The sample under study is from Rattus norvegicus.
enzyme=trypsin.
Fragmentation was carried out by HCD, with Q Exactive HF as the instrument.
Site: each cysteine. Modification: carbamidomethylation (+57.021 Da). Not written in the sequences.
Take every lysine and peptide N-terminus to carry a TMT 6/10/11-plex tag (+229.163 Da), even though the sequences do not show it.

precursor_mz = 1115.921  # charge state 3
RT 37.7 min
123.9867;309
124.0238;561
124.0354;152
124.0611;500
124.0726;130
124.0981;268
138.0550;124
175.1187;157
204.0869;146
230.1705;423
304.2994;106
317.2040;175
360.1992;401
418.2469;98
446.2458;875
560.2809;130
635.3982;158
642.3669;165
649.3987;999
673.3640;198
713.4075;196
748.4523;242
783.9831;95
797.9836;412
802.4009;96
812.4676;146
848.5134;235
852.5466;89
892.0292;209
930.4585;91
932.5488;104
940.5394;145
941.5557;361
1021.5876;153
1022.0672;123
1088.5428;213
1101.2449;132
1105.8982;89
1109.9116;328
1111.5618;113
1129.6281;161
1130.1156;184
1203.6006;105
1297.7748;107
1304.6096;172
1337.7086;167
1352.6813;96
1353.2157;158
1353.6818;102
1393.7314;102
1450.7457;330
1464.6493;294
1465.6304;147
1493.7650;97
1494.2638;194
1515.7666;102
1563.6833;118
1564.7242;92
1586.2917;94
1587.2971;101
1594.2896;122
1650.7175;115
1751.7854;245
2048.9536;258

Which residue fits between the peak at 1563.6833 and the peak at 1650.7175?
They sit 87.0342 apart, and that matches serine (S) (residue mass 87.0320).

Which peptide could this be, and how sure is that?
* SEPVAVQKPTVTSVCSESAQELAEGQR (near certain)

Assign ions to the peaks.
mz,ion
649.40,b8++
446.25,b2
230.17,intact tag
797.98,b11++
360.20,y3
941.56,b14++
1450.75,y25++
1109.91,p-H2O+++
1464.65,y13
2048.95,y19
1751.79,y16
748.45,b10++
848.51,b12++
1088.54,y10
892.03,b13++
673.36,y6
713.41,b5
1494.26,b24++ isotope
317.20,b1
1304.61,y12
642.37,b4
1129.63,b17++
175.12,y1
1021.59,b15++
812.47,b6
940.54,b7
560.28,y5
1563.68,y14
1650.72,y15
1297.77,b8
1203.60,y20++
932.55,b14-H2O++
1393.73,b22++
418.25,a2
1493.77,b24++
802.40,y7
1352.68,y23++
1586.29,b26++
930.46,y8
852.55,PVAVQK internal

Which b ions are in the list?
b1, b2, b4, b5, b6, b7, b8, b10, b11, b12, b13, b14, b15, b17, b22, b24 and b26.